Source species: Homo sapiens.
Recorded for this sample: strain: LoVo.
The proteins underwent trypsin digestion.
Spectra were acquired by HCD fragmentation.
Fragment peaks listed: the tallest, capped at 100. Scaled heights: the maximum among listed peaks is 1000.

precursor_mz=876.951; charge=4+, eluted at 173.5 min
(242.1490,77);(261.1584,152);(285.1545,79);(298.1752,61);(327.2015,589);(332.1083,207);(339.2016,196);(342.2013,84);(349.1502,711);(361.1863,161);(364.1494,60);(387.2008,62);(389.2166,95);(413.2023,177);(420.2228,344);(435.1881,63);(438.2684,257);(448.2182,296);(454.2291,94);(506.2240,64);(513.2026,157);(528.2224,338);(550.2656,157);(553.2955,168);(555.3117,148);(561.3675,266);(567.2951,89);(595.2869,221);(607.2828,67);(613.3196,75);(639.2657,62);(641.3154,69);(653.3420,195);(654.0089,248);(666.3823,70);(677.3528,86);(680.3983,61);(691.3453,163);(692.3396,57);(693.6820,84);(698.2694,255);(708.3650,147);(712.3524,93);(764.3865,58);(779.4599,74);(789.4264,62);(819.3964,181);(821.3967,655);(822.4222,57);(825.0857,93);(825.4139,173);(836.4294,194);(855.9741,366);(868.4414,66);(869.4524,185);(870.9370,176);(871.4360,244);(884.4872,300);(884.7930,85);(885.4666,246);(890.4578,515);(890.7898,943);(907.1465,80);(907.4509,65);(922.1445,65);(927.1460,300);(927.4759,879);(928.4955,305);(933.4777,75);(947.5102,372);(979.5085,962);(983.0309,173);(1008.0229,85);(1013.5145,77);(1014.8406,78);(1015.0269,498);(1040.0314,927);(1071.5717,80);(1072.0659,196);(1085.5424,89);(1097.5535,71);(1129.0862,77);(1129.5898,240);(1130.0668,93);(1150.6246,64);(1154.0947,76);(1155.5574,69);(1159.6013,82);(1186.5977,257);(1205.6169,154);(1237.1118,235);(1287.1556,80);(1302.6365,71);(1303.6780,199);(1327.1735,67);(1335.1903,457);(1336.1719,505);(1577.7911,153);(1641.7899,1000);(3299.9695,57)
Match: YANVFLQPVTDDIAPGYHSIVQRPM[Oxidation]DLSTIK 0.90
Mods: oxidation on M25 | Molecular formula: C158H246N40O48S | Theoretical neutral mass: 3503.7759 Da | Matched intensity: 42% | Protein match: Bromodomain-containing protein 8 (BRD8, Q9H0E9) | Species: Homo sapiens | Precursor neutral mass: 3503.775 Da
Peak labels:
  979.5085 y17++
  890.7898 y24+++ iso1
  349.1502 b3+
  890.4578 y24+++
  1015.0269 y18++
  1335.1903 y24++
  947.5102 y17-CH4SO++
  420.2228 a4+
  448.2182 b4+
  1186.5977 y21++
  438.2684 internal-LQPV
  1237.1118 y22++
  595.2869 b5+
  332.1083 internal-TDD
  1072.0659 y19++ iso1
  339.2016 internal-LQP
  653.3420 y17+++
  836.4294 b7+
  819.3964 b7-NH3+
  413.2023 internal-PVTD
  825.4139 y22+++ iso1
  983.0309 y18-CH4SO++
  691.3453 b6-NH3+
  361.1863 internal-NVF
  708.3650 b6+
  389.2166 internal-FLQ
  825.0857 y22+++
  567.2951 a5+
  1071.5717 y19++
  285.1545 internal-ANV
  1129.0862 y20++
  933.4777 b8+
  641.3154 internal-PVTDDI
  298.1752 internal-PVT